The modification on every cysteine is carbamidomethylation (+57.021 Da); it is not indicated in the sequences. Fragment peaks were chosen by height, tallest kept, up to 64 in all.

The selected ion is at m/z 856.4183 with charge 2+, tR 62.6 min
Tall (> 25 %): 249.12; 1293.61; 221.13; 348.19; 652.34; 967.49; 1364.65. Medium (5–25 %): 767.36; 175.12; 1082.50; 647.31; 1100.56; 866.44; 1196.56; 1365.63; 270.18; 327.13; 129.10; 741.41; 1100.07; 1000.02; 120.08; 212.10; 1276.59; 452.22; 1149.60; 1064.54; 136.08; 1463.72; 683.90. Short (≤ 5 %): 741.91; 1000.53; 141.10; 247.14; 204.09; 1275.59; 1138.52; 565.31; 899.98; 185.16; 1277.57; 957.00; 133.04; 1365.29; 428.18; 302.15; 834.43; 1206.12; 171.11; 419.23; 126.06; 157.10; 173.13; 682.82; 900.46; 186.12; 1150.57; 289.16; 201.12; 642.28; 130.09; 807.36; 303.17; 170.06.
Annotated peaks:
y1	175.12
y2	289.16
y3	452.22
y4	565.31
y5	652.34
y6	767.36
y7	866.44
y8	967.49
y9	1082.50
y10	1196.56
y11	1293.61
y11(2+)	647.31
y12	1364.65
y12(2+)	682.82
y13	1463.72
b2	249.12
b3	348.19
b4	419.23
y11-H2O	1275.59
y11-NH3	1276.59
a2	221.13
VA internal	171.11
TV-CO internal	173.13
TV internal	201.12
PN internal	212.10
FV internal	247.14
PND internal	327.13
PNDT internal	428.18
F immonium	120.08
Y immonium	136.08
Putative IDs: {"TFVAPNDTVDSIYNR": "secure"}
Molecular formula: C75H114N20O26
Calculated mass: 1710.8213 Da
Precursor error: +0.4 ppm
Bond coverage: 13 of 14
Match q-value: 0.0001
Organism: Dreissena polymorpha
Measured neutral mass: 1710.822 Da
Residues the ladder does not order: T1-F2

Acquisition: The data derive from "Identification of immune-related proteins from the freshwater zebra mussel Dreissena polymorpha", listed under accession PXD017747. The sample material stems from Dreissena polymorpha. The protease used was trypsin. Note that the instrument was Q Exactive HF.